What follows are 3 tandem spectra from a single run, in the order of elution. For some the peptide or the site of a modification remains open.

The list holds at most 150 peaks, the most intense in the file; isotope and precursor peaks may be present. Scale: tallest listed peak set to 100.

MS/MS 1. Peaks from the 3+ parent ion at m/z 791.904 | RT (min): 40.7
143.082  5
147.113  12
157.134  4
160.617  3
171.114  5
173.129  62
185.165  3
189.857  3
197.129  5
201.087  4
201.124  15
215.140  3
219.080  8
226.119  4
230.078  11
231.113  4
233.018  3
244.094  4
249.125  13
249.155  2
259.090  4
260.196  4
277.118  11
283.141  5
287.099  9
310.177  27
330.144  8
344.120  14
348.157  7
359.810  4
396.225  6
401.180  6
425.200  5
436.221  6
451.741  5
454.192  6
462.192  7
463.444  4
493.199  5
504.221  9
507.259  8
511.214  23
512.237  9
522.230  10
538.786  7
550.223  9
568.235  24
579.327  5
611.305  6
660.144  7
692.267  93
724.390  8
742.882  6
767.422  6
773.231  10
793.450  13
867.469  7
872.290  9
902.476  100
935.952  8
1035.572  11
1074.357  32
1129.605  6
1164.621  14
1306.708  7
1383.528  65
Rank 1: no confident match

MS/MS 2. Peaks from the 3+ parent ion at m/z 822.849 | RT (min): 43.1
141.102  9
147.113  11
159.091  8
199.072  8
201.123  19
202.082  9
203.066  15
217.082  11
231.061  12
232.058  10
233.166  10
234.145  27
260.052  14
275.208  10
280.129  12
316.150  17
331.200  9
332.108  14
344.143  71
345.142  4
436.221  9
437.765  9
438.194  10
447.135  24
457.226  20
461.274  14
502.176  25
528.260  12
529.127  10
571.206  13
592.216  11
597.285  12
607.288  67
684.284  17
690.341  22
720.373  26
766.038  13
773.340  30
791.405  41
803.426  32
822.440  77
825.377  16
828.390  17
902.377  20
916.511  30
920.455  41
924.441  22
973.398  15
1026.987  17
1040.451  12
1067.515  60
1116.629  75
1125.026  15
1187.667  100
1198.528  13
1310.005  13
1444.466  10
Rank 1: unknown
Part of the spectrum fits: SDEDMFEAIGNAMSK [z=2] - y1 147.113, b2 203.066, y2 234.145, b3 332.108, y4 436.221, b4 447.135, y6 607.288, y7 720.373, y8 791.405, y9 920.455, y10 1067.515

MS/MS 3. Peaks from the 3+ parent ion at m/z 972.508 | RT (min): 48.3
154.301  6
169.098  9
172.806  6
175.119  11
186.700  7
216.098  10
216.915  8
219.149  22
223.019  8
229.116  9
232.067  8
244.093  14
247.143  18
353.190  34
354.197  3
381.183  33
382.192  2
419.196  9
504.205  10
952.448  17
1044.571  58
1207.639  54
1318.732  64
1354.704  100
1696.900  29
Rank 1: none found

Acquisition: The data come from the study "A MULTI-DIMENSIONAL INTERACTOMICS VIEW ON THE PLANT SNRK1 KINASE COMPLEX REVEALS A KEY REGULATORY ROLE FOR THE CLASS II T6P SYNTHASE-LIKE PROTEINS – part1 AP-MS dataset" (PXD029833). Organism: Arabidopsis thaliana. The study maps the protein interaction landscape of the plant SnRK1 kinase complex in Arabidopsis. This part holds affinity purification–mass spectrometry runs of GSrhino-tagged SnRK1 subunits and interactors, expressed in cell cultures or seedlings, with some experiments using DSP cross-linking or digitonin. Digestion: trypsin.